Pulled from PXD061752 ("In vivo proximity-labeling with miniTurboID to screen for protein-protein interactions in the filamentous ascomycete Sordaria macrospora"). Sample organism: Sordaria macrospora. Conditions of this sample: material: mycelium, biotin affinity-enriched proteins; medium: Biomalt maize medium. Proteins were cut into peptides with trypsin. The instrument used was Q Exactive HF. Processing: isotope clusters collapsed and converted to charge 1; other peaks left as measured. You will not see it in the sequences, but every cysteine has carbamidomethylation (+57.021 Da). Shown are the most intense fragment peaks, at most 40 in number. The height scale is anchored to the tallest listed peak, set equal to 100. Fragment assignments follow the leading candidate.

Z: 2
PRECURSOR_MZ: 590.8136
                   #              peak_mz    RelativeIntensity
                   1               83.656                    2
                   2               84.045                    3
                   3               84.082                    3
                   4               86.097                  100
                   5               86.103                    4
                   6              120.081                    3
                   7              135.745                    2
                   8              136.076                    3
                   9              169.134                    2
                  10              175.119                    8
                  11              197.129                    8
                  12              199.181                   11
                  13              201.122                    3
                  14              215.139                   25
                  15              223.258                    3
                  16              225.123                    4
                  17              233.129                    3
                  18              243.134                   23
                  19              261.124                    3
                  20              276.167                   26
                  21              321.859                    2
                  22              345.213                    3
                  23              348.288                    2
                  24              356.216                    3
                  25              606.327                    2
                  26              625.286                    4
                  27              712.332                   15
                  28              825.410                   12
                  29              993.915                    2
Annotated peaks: 175.119 [y1], 276.167 [y2], 712.332 [y6], 825.410 [y7], 243.134 [b2], 356.216 [b3], 225.123 [b2-H2O], 215.139 [a2], 201.122 [internal-LS], 84.045 [Imm-E-H2O], 86.097 [Imm-L/I], 120.081 [Imm-F]
Interpretation: ELILSSFDTR, 0.99
Precursor error: -0.8 ppm
Share of listed intensity explained: 79%
Bonds covered: 5 of 9
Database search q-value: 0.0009
Species: Sordaria macrospora
Neutral mass: 1179.613 Da
Residues whose order the peaks leave open: E1-L2, S5-D8